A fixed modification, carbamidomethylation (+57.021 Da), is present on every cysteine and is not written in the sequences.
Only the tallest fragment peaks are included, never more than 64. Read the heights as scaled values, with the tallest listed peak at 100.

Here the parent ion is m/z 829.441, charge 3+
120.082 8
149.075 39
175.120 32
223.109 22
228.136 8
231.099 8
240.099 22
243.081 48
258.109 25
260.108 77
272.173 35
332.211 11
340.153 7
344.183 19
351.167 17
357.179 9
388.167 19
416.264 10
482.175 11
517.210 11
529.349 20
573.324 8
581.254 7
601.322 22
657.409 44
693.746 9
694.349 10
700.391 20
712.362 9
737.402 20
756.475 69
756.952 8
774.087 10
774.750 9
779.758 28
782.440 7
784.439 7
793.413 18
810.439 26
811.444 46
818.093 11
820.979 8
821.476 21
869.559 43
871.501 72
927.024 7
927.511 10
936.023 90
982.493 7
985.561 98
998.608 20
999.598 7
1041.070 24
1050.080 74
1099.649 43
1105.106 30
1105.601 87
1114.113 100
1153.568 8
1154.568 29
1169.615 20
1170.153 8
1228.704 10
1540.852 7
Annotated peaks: 175.12: y1, 228.14: internal VQ, 231.10: internal ET, 240.10: internal QE-H2O, 243.08: b2-NH3, 258.11: internal QE, 260.11: b2, 344.18: internal TEI, 357.18: internal QEV, 388.17: b3, 416.26: y3, 517.21: b4, 529.35: y4, 657.41: y5, 700.39: y17^3+, 756.48: y6, 756.95: y12^2+, 820.98: y13^2+, 869.56: y7, 871.50: y14^2+, 927.02: y15-H2O^2+, 927.51: y15-NH3^2+, 936.02: y15^2+, 985.56: y16^2+, 998.61: y8, 1041.07: y17-H2O^2+, 1050.08: y17^2+, 1099.65: y9, 1105.11: y18-H2O^2+, 1105.60: y18-NH3^2+, 1114.11: y18^2+, 1169.62: y19-NH3^2+, 1228.70: y10
Rank 1: MQQEVETQRKETEIVQLQIR (very strong)
Mods: none
Theoretical neutral mass: 2485.2959 Da
Cleavages seen: 16 of 19
From protein: Kinesin-like protein KIF16B (KIF16B, Q96L93)
Location: 633-652
Organism: Homo sapiens
Precursor neutral mass: 2485.301 Da
Order not shown by the fragments: M1-Q2, R9-K10, Q18-I19

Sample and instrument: The sample was taken from Homo sapiens. The digestion used trypsin. Fragmentation technique: HCD.